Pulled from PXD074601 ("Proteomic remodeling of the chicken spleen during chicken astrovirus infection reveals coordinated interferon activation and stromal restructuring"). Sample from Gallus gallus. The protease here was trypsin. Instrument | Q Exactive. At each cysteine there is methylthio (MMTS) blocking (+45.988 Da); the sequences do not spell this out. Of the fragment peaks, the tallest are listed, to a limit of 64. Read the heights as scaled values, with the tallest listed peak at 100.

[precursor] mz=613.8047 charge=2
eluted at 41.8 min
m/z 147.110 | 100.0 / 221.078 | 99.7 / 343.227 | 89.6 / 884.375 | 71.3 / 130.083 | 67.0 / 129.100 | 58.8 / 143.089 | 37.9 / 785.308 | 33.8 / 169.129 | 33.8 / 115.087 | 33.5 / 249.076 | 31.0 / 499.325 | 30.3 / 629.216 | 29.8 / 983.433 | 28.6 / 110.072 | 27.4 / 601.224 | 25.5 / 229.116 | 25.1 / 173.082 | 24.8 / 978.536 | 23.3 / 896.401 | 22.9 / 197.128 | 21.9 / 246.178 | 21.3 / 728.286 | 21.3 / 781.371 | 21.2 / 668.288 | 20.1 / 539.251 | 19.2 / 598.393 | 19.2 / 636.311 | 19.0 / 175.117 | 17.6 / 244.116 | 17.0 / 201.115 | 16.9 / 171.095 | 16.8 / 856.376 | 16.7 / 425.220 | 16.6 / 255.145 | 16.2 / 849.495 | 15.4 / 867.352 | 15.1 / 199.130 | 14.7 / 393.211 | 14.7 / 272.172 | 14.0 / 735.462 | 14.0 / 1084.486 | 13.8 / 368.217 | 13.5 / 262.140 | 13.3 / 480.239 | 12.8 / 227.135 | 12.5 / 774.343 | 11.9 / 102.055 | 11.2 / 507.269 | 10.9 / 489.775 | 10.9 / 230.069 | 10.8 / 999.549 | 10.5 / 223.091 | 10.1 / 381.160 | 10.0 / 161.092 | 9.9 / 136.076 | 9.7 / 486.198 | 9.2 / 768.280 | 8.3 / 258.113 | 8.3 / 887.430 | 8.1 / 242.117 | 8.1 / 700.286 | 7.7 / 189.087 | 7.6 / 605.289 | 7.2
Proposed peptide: CVENHVGVPVK
ID confidence: 99%
Modified residues: only the fixed ones
Elemental formula: C52H87N15O15S2
Error: +0.1 ppm
Intensity explained: 35%
Cleavages seen: 7 of 10
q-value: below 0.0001
Taxon: Gallus gallus
Order not shown by the fragments: C1-V2, N4-H5, V10-K11
Peak identities: a2 = 221.078, b8 = 884.375, b7 = 785.308, b2 = 249.076, y5 = 499.325, b5 = 629.216, immonium H = 110.072, a5 = 601.224, y9 = 978.536, y2 = 246.178, b6 = 728.286, y6 = 598.393, a8 = 856.376, y8 = 849.495, b8-NH3 = 867.352, immonium E = 102.055, y9++ = 489.775, b7-NH3 = 768.280, a6 = 700.286, precursor-NH3++ = 605.289
Another precursor seems to contribute: AATSDLENYDK [z=2] - y2 = 262.140, y5 = 668.288, y6 = 781.371, y7 = 896.401, y8 = 983.433, y9 = 1084.486